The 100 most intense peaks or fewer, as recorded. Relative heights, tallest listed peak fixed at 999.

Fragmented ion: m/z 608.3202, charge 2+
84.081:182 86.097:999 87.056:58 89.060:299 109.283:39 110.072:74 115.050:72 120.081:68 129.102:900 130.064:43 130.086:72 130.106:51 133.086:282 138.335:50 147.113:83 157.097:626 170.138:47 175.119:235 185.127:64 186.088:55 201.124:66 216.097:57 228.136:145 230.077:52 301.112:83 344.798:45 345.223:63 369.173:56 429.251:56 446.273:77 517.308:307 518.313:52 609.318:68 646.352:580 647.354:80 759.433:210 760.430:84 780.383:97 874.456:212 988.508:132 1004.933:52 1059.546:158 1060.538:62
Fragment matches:
175.12 y1 +R
345.22 y3 +AV
446.27 y4 +T
517.31 y5 +A
646.35 y6 +E
759.43 y7 +I
874.46 y8 +D
988.51 y9 +N
1059.55 y10 +A
157.10 b1 +[Carbamyl]-L
228.14 b2 +A
429.25 y4-NH3
129.10 a1
186.09 internal AN
230.08 internal ND
301.11 internal AND
86.10 imm. L/I
87.06 imm. N
130.11 a1 13C
518.31 y5 13C
647.35 y6 13C
760.43 y7 13C
Shortlist: {"[Carbamyl]-LANDIEATAVR": "99%"}
Error: +0.3 ppm
Backbone bonds with an ion: 9 of 10
Measured neutral mass: 1214.626 Da

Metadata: Sample origin: Homo sapiens. Conditions of this sample: material: lung tissue; clinical group: lung squamous cell carcinoma tumor; method: label-free LC-MS/MS, Q Exactive, basic reversed-phase fractionation; fraction: bRPLC fraction 04. Enzymatic digestion was performed using trypsin. Fragmentation technique: HCD.